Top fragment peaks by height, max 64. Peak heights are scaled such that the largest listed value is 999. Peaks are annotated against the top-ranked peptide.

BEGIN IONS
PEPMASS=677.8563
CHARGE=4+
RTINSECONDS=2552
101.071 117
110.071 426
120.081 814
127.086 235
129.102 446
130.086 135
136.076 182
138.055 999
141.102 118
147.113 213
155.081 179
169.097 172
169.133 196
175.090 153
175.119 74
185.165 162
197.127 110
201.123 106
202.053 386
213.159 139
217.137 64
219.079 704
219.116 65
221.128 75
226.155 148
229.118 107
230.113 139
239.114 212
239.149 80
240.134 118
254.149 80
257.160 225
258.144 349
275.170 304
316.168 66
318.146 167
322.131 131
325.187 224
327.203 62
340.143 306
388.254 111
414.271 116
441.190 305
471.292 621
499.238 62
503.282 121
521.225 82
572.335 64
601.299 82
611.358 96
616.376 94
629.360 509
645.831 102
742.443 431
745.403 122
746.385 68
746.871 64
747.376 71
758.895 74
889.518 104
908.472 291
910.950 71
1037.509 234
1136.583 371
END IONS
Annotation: y1 = 147.113; y2 = 275.170; y4 = 471.292; y5 = 572.335; y6 = 629.360; y7 = 742.443; y8 = 889.518; b3 = 340.143; b4 = 441.190; y1-H2O = 129.102; y1-NH3 = 130.086; y2-H2O = 257.160; y2-NH3 = 258.144; b3-H2O = 322.131; a2 = 175.090; int. PVQ = 325.187; int. TPK = 327.203; imm Q = 101.071; imm H = 110.071; imm F = 120.081
Leading candidate: AMHTPKPAVGEEKDINTFLGTPVQK (prob. 0.90)
Mods: none; Molecular formula: C120H194N32O37S; Calculated monoisotopic mass: 2707.4003 Da; Precursor error: -1.6 ppm; Intensity explained: 45%; Bonds covered: 9 of 24; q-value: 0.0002; Observed mass: 2707.396 Da; Order not fixed by the main ion series: A1-H3, P5-T17, P22-V23

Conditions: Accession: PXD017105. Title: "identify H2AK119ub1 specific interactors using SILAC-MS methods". Sampled organism(s): Homo sapiens. Conditions of this sample: strain: HEK293T; material: nuclear extract pull-down; extract: mononucleosome pull-down, in-gel digest; bait: H2AK119ub1 mononucleosome and unmodified H2A mononucleosome mixed. The digestion used trypsin. Acquisition: HCD on Q Exactive.